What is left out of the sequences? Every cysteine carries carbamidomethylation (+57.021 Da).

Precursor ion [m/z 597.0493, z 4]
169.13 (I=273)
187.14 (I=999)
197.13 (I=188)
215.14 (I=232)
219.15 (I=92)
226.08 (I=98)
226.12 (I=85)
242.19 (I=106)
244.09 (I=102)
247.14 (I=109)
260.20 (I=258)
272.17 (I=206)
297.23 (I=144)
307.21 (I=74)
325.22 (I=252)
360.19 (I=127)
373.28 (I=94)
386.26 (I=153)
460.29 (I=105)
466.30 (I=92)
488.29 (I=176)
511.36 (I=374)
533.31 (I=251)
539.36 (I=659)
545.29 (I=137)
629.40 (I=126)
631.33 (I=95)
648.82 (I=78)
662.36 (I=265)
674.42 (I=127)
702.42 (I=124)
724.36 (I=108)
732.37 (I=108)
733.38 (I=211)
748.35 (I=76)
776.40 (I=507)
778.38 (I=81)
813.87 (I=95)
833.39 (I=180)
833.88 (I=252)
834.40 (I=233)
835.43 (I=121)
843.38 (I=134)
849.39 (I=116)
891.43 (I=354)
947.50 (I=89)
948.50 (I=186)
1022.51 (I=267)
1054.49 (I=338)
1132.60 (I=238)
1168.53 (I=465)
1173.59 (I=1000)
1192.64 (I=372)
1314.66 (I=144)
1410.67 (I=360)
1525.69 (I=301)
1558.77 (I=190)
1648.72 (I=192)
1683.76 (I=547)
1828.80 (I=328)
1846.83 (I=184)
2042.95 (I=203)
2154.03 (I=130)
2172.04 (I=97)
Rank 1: TLKPVYGTDNKNYDNECLLK
Conf.: 99%
Alternatives: -
Mods: only the fixed ones
Explained intensity: 63%
Source protein: Kazal-like domain-containing protein (NEMVEDRAFT_v1g107508, A7S7B8)
Observed mass: 2384.168 Da
Stretches of unproven order: T1-L2, P4-V5, L19-K20
Peak annotations: 187.14 y_3^2+, 197.13 b_2-H2O, 215.14 b_2, 226.08 int(NE-H2O), 242.19 y_2-H2O, 244.09 int(NE), 260.20 y_2, 325.22 b_3-H2O, 360.19 int(PVY), 373.28 y_3, 488.29 int(KPVY), 511.36 a_5, 533.31 y_4, 539.36 b_5, 648.82 y_10^2+, 662.36 y_5, 674.42 a_6, 702.42 b_6, 724.36 y_18^3+, 776.40 y_6, 813.87 y_13^2+, 833.39 y_14-H2O^2+, 833.88 y_14-NH3^2+, 891.43 y_7, 1054.49 y_8, 1168.53 y_9, 1314.66 b_12-NH3, 1410.67 y_11, 1525.69 y_12, 1683.76 y_14, 1828.80 y_15-H2O, 1846.83 y_15, 2042.95 y_17, 2154.03 y_18-NH3

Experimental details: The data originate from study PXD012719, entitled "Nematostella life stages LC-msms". Material from Nematostella vectensis was analysed. The proteins underwent trypsin digestion. Acquisition was done on Q Exactive. These are deconvoluted peaks, so an ion of higher charge, the precursor included, can appear at its 1+ m/z.